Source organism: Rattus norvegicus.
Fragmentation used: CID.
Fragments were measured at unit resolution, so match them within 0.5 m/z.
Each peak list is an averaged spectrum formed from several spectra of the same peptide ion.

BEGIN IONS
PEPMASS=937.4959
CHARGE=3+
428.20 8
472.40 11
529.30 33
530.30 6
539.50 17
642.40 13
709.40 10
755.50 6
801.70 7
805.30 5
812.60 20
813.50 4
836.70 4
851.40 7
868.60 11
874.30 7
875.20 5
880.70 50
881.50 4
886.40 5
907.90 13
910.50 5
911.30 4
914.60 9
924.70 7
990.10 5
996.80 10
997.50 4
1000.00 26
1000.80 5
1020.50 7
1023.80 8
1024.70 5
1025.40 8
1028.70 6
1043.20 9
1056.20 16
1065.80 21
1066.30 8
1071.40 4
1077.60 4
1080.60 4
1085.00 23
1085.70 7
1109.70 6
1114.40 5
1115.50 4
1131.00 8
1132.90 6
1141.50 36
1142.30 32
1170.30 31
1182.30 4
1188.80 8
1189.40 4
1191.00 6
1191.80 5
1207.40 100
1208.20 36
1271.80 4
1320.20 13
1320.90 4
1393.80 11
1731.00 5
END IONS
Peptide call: GNPEPSVHC[+57.0215]ARPDGGAVLALGLLGPVTR
How sure: confident, 99%
Mods: carbamidomethylation on C9 | Chemical formula: C121H200N38O37S | Backbone bonds with an ion: 12 of 27 | Stretches of unproven order: G1-N2, P5-V7, H8-D13, G14-V17, A19-L20, P25-R28
Fragment assignments:
- 472.40: y4
- 529.30: y5
- 530.30: y5+i
- 642.40: y6
- 709.40: b13(2+)
- 755.50: y7
- 805.30: y24(3+)
- 812.60: y8
- 813.50: y8+i
- 851.40: b17(2+)
- 880.70: y26(3+)
- 907.90: b18(2+)
- 996.80: y10
- 1000.00: b20(2+)
- 1028.70: b21(2+)
- 1065.80: y21(2+)
- 1085.00: b22(2+)
- 1109.70: y11
- 1141.50: b23(2+)
- 1170.30: b24(2+)
- 1207.40: y24(2+)
- 1271.80: y25(2+)
- 1320.20: y26(2+)
- 1393.80: y15